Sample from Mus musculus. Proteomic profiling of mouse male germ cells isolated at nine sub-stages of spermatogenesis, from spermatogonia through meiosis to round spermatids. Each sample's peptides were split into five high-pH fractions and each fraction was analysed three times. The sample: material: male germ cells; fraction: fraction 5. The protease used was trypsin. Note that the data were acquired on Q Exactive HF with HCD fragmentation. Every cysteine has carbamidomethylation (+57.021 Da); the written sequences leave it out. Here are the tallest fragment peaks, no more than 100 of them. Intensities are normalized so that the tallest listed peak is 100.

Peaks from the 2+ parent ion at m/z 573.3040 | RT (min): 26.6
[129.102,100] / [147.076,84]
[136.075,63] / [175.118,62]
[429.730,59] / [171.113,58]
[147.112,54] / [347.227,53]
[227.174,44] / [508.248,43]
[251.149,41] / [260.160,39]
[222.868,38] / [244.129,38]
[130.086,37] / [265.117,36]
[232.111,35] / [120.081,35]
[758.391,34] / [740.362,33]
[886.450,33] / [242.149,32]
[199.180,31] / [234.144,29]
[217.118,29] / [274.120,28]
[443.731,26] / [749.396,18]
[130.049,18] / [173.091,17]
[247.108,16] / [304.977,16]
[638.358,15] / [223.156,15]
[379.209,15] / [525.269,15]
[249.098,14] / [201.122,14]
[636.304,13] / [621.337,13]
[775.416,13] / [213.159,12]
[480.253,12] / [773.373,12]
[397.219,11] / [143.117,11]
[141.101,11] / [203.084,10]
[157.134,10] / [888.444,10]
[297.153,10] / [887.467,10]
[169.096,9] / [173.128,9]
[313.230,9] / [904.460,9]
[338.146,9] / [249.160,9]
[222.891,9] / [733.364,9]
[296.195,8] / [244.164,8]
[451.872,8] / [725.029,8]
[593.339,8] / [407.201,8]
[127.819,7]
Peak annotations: 147.076: y1+, 260.160: y2+, 397.219: y3+, 525.269: y4+, 638.358: y5+, 775.416: y6+, 904.460: y7+, 171.113: b2+, 242.149: b3+, 508.248: b5+, 621.337: b6+, 749.396: b7+, 886.450: b8+, 443.731: b8++, 130.049: y1-NH3+, 379.209: y3-H2O+, 758.391: y6-NH3+, 143.117: a2+, 480.253: a5+, 593.339: a6+, 338.146: int(AEH)
Possible identities:
1. LGAEHLQHLQ (99%)
Modified residues: none
Molecular formula: C50H80N16O15
Share of listed intensity explained: 31%
From protein: Leucine-rich repeat-containing protein 40 (Lrrc40, Q9CRC8)
Measured neutral mass: 1144.593 Da
Termini: one end was not made by the enzyme